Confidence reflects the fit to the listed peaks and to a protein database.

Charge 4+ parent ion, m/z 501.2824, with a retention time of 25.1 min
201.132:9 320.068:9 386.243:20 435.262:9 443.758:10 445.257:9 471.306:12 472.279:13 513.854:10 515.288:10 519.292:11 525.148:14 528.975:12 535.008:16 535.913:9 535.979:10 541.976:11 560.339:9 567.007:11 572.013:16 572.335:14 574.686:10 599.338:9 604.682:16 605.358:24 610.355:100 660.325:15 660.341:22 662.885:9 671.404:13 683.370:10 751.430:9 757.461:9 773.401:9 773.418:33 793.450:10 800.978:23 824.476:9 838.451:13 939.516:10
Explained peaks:
660.33,y6
773.42,y7 +L
443.76,y8^2 +L
757.46,y14^2
800.98,y15^2 +S
572.01,y16^3 +L
610.36,y17^3 +D
773.40,b7
515.29,b9^2 +KK
662.89,b12-H2O^2
Peptide call: [+42.0106]-MDLSGVKKKSLLGVKENN 99%
PTMs: acetylation on the N-terminus; Chemical formula: C86H152N24O28S; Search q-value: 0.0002; Species: Mus musculus; Residues the ladder does not order: G5-K7, G13-N18

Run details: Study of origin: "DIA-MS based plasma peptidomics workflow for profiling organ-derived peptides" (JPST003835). Sampled organism(s): Mus musculus. Recorded for this sample: material: liver; extract: endogenous peptide extract. No enzymatic digestion preceded the measurement of these peptides. These spectra were measured on timsTOF HT.